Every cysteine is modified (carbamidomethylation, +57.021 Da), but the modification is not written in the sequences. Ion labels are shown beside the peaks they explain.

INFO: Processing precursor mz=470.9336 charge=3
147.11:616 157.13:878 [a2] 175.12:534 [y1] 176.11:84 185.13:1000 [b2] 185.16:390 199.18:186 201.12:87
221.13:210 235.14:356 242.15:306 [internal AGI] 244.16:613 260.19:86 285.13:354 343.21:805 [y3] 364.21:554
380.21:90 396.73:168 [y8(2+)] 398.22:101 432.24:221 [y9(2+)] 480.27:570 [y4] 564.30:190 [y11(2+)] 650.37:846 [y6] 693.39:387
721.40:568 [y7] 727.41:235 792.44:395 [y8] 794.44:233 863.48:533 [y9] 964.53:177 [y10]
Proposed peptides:
1. LAVYTAAAGIHPAR - firm
Modified residues: none
Monoisotopic mass: 1409.7779 Da
Precursor error: +0.7 ppm
Backbone bonds with an ion: 10 of 13
Residues whose order the peaks leave open: L1-A2, G9-I10, P12-A13

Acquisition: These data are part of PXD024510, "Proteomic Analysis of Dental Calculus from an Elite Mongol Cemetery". The sample: organism: Homo sapiens; material: dental calculus (archaeological); extract: SP3 protein extraction, trypsin digest. Cleavage enzyme: trypsin. Instrument = Q Exactive.